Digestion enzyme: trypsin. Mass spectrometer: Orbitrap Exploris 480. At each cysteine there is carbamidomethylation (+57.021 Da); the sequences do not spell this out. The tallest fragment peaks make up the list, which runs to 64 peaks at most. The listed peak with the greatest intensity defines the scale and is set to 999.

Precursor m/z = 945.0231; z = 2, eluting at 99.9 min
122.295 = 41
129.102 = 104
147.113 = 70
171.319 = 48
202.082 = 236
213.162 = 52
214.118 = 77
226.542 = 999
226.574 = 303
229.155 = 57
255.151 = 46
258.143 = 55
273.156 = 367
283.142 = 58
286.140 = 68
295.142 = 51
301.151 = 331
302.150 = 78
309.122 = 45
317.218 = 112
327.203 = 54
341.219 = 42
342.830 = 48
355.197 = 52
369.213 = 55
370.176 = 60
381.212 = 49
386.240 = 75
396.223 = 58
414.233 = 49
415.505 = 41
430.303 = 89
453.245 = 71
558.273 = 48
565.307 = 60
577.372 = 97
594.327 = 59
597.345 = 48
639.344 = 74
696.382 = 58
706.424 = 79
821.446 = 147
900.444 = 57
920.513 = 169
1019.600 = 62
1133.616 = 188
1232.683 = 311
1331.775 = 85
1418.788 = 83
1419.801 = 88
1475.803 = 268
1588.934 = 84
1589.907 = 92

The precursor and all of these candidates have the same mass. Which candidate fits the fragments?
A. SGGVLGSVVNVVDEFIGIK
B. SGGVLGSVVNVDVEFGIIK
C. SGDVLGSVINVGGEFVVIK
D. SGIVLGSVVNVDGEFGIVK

SGGVLGSVVNVVDEFIGIK, candidate A.

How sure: 99%
What each peak is: 147.113 y1, 317.218 y3, 430.303 y4, 577.372 y5, 706.424 y6, 821.446 y7, 920.513 y8, 1133.616 y10, 1232.683 y11, 1331.775 y12, 1418.788 y13, 1475.803 y14, 202.082 b3, 301.151 b4, 414.233 b5, 129.102 y1-H2O, 283.142 b4-H2O, 396.223 b5-H2O, 453.245 b6-H2O, 639.344 b8-H2O, 273.156 a4, 386.240 a5, 214.118 internal VN, 258.143 internal LGS, 327.203 internal GGVL, 1419.801 y13 isotope